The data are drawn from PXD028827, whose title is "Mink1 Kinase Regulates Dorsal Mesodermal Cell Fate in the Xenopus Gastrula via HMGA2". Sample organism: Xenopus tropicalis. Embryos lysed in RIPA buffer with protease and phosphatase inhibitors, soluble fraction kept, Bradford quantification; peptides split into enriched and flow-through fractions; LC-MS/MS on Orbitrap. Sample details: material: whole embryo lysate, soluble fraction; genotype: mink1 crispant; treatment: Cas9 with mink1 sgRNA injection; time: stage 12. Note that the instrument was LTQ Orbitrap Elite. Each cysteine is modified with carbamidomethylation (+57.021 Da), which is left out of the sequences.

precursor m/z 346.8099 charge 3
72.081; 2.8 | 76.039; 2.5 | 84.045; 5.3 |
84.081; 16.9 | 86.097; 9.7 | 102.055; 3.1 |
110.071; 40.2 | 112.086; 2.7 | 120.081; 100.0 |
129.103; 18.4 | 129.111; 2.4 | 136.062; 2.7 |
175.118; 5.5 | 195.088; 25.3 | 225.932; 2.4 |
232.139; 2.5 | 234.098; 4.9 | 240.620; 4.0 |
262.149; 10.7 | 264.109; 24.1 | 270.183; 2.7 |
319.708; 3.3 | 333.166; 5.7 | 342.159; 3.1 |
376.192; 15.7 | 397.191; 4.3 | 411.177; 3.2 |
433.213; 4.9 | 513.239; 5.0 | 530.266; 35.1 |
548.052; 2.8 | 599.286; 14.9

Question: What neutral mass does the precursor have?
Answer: 1037.408 Da, found by subtracting 1.00728 from the m/z and multiplying the difference by 3.

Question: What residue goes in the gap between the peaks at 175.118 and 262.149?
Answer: With a residue mass of 87.032, serine (S) matches the gap of 87.031.

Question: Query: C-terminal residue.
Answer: Arginine, R.

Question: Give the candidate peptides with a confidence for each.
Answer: FGHS(+79.97)PGNSR (prob. 99%)

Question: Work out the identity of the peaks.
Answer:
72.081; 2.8 [?] | 76.039; 2.5 [?] | 84.045; 5.3 [?] |
84.081; 16.9 [?] | 86.097; 9.7 [?] | 102.055; 3.1 [?] |
110.071; 40.2 [H immonium] | 112.086; 2.7 [R-NH3 immonium] | 120.081; 100.0 [F immonium] |
129.103; 18.4 [?] | 129.111; 2.4 [R immonium] | 136.062; 2.7 [?] |
175.118; 5.5 [y1] | 195.088; 25.3 [GH internal] | 225.932; 2.4 [?] |
232.139; 2.5 [?] | 234.098; 4.9 [?] | 240.620; 4.0 [?] |
262.149; 10.7 [y2] | 264.109; 24.1 [?] | 270.183; 2.7 [?] |
319.708; 3.3 [?] | 333.166; 5.7 [?] | 342.159; 3.1 [?] |
376.192; 15.7 [y3] | 397.191; 4.3 [y8-H3PO4²⁺] | 411.177; 3.2 [b4-H3PO4] |
433.213; 4.9 [y4] | 513.239; 5.0 [y5-NH3] | 530.266; 35.1 [y5] |
548.052; 2.8 [?] | 599.286; 14.9 [y6-H3PO4]

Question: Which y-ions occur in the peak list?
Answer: y1, y2, y3, y4 and y5.

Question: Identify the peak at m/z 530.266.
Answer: The ion at m/z 530.266 is y5, corresponding to the last 5 residues (PGNSR), charge 1+.

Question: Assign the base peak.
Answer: The signal at m/z 120.081 is annotated F immonium: the immonium ion of phenylalanine.

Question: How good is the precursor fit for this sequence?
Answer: By calculation the m/z is 346.8099, which means an error of -0.1 ppm.